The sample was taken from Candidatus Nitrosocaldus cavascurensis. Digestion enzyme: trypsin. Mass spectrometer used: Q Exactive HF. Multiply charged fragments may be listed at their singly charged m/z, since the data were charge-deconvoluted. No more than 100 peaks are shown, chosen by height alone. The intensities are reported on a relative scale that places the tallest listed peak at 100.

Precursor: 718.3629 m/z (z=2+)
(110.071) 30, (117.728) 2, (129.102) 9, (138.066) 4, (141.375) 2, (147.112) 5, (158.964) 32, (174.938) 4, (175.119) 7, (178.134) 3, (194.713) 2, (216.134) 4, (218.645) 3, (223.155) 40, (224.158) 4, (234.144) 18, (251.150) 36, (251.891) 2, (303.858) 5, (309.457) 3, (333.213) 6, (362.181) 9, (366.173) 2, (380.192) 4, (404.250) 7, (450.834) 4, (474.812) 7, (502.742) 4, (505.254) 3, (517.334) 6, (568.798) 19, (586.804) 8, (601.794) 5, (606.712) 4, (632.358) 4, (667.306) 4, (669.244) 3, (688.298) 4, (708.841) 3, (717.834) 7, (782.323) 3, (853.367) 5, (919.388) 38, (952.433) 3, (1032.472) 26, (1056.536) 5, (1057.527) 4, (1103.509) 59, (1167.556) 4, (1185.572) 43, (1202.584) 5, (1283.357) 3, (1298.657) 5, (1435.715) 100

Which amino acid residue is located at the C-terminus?
K, that is, lysine.

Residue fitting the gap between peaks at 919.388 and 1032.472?
The gap is 113.084, which matches leucine or isoleucine (L/I), residue mass 113.084.

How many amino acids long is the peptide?
Its length is 13 residues.

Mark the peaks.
{"147.112": "y1", "234.144": "y2", "333.213": "y3", "404.250": "y4", "517.334": "y5", "632.358": "y6", "1056.536": "y10", "1185.572": "y11", "1298.657": "y12", "251.150": "b2", "380.192": "b3", "667.306": "b6", "919.388": "b8", "1032.472": "b9", "1103.509": "b10", "1202.584": "b11", "601.794": "b11 2+", "129.102": "y1-H2O", "216.134": "y2-H2O", "1167.556": "y11-H2O", "362.181": "b3-H2O", "223.155": "a2", "1435.715": "precursor", "110.071": "immonium H", "224.158": "a2 13C"}

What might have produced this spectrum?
{"HIESEAHDIAVSK": "confident, 99%"}

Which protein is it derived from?
Uncharacterized protein (NCAV_0931, A0A2K5AR33), residues 388 to 400.